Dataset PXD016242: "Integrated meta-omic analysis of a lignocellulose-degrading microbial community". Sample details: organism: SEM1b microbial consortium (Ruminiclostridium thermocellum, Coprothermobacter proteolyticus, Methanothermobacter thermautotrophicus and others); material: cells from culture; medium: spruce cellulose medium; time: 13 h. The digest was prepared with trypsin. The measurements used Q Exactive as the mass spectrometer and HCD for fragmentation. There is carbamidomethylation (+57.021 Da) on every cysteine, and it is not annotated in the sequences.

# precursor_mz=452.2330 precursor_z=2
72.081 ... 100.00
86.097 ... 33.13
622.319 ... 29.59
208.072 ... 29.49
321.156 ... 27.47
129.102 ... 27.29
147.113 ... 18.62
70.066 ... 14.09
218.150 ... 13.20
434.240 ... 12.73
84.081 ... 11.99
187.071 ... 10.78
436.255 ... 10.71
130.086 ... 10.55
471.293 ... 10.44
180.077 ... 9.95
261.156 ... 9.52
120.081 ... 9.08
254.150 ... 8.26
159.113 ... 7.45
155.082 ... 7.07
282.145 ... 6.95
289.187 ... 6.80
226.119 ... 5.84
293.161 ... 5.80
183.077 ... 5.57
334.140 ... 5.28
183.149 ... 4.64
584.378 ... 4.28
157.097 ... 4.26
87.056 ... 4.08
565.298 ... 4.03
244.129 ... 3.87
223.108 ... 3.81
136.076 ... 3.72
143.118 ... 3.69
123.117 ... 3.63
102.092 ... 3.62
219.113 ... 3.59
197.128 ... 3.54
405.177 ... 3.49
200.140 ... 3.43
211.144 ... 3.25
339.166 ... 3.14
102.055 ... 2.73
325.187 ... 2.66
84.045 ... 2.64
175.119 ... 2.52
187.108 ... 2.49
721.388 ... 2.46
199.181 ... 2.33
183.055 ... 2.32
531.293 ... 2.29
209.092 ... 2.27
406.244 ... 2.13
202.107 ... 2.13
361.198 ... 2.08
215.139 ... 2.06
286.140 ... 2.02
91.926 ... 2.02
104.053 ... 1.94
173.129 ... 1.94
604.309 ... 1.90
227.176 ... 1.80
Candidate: (pyro)-QAVGEFAAK
Estimated confidence: 99%
Monoisotopic mass: 902.4498 Da | Intensity explained: 62% | From protein: Large ribosomal subunit protein uL6 (rplF, A3DJI7) | Residues: 140-148 | Species: Acetivibrio thermocellus | Stretches of unproven order: Q1-A2
Peak identities: 147.113 y1 +K, 218.150 y2 +A, 289.187 y3 +A, 436.255 y4 +F, 565.298 y5 +E, 622.319 y6 +G, 721.388 y7 +V, 361.198 y7^2, 183.077 b2 +(pyro)-QA, 282.145 b3 +V, 339.166 b4 +G, 129.102 y1-H2O, 130.086 y1-NH3, 200.140 y2-H2O, 604.309 y6-H2O, 321.156 b4-H2O, 84.045 a1, 155.082 a2, 254.150 a3, 157.097 int(VG), 187.071 int(GE), 219.113 int(FA), 286.140 int(VGE), 334.140 int(GEF), 405.177 int(GEFA), 72.081 immonium V, 84.081 immonium K-NH3, 102.055 immonium E, 120.081 immonium F